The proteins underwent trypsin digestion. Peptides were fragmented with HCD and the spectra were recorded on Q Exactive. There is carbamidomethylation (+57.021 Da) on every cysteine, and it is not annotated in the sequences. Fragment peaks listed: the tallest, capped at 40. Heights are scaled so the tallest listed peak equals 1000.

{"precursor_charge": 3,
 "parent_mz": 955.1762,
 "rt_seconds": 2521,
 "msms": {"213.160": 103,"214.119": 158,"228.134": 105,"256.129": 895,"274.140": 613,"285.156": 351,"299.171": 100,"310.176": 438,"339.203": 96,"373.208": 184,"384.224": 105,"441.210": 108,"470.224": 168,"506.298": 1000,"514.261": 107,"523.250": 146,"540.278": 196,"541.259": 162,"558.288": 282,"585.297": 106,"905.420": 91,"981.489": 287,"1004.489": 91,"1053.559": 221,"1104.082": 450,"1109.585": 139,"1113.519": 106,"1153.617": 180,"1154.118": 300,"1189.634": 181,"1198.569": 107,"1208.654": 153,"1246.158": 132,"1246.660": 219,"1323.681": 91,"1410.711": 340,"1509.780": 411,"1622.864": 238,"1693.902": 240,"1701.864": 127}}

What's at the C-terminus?
Residue: lysine (K).

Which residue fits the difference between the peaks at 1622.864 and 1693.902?
Peak-to-peak difference 71.038; matches alanine (A), residue mass 71.037.

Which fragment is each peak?
y2+ +YK: 310.18
y4+ +PV: 506.30
y9+: 981.49
y10+ +K: 1109.59
y11+ +V: 1208.65
y12+ +D: 1323.68
y13+ +S: 1410.71
y14+ +V: 1509.78
y15+ +I: 1622.86
y16+ +A: 1693.90
y20++: 1053.56
y21++ +T: 1104.08
y22++ +V: 1153.62
y24++ +NA: 1246.16
b3+ +SSV: 274.14
b4+ +V: 373.21
b6+ +NA: 558.29
b3-H2O+: 256.13
b5-NH3+: 470.22
b6-H2O+: 540.28
b6-NH3+: 541.26
IV internal: 213.16
VN internal: 214.12
NL internal: 228.13
VNA internal: 285.16
NLA internal: 299.17
VVNA internal: 384.22
y22++ isotope: 1154.12
y24++ isotope: 1246.66

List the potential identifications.
SSVVNAVTGQNLAIVSDVKGTTTDPVYK
Estimated probability: 99%

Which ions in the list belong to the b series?
b3, b4 and b6.

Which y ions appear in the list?
y2, y4, y9, y10, y11, y12, y13, y14, y15, y16, y20, y21, y22 and y24.

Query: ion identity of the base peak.
m/z 506.298: y4+, the last 4 residues (PVYK), charge 1+.